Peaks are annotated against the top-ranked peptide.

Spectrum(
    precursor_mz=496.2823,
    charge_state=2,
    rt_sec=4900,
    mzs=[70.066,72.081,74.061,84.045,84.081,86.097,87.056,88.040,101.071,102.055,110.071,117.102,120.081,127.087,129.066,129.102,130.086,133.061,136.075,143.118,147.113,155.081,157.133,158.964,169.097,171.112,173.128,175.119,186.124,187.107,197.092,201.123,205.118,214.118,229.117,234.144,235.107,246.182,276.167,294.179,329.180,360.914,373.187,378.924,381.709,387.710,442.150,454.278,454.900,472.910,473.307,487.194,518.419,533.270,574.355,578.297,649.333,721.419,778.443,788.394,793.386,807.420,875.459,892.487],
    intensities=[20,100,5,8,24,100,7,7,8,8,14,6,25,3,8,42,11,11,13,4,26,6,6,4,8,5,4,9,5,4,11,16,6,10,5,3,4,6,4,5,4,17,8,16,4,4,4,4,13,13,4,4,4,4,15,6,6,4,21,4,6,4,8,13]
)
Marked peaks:
- 147.113: y1 +K
- 246.182: y2 +V
- 473.307: y4 +NL
- 574.355: y5 +T
- 721.419: y6 +F
- 778.443: y7 +G
- 892.487: y8 +N
- 214.118: b2 +VN
- 129.102: y1-H2O
- 130.086: y1-NH3
- 875.459: y8-NH3
- 197.092: b2-NH3
- 186.124: a2
- 329.180: internal TNL
- 72.081: V immonium
- 74.061: T immonium
- 84.081: K-NH3 immonium
- 86.097: L/I immonium
- 87.056: N immonium
- 120.081: F immonium
Rank 1: VNGFTNLVK, 0.99
PTMs: none
Chemical formula: C45H74N12O13
Calculated mass: 990.5498 Da
Precursor error: +0.2 ppm
Backbone bonds with an ion: 7 of 8
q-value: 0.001
Residues whose order the peaks leave open: N6-L7

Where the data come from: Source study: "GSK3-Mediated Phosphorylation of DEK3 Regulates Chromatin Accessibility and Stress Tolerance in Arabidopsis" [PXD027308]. The sample was obtained from Arabidopsis thaliana. Sample details: material: seedling nuclei; time: 10 days old; genotype: DEK3-GFP wild type; treatment: GFP immunoprecipitation; extract: anti-GFP pull-down of cross-linked nuclear extract. The protein sample was treated with trypsin for digestion. Note that the data were acquired on Q Exactive with HCD fragmentation.